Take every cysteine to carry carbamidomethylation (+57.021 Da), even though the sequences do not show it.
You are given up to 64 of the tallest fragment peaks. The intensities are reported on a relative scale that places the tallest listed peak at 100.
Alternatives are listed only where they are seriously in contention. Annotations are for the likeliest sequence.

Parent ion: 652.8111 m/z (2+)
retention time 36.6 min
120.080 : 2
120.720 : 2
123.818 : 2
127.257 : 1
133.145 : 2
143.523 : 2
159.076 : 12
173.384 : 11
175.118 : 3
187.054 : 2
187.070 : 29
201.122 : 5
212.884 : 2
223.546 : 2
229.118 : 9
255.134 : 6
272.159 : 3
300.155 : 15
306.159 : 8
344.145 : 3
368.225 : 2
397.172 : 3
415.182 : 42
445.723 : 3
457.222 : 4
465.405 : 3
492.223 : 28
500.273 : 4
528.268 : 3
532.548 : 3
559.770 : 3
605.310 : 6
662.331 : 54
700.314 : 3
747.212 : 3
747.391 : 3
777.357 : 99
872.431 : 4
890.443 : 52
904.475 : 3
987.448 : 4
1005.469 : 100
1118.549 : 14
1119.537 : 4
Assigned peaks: y1 (175.12) | y2 (306.16) | y4 (492.22) | y5 (605.31) | y6 (662.33) | y7 (777.36) | y8 (890.44) | y8^2+ (445.72) | y9 (1005.47) | y10 (1118.55) | y10^2+ (559.77) | b2 (187.07) | b3 (300.16) | b4 (415.18) | b5 (528.27) | b7 (700.31) | y8-H2O (872.43) | y9-H2O (987.45) | b4-H2O (397.17) | a2 (159.08) | a3 (272.16) | a5 (500.27) | internal LD-CO (201.12) | internal LD (229.12) | internal DID (344.15)
Best hit: DALDIDGLGEMR
Assignment confidence: 0.99
Other contenders: none found
PTMs: none; Molecular formula: C53H89N15O21S; Bonds covered: 9 of 11; Protein: DNA ligase (ligA, A0A0D8FYL9); Measured neutral mass: 1303.608 Da; Order not shown by the fragments: D1-A2, G9-E10

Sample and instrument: Organism(s): Ferrimicrobium acidiphilum DSM 19497. Experimental condition: strain: DSM 19497; material: cells. Protein digestion was performed with trypsin. Fragmentation by HCD; spectra measured on Orbitrap Fusion.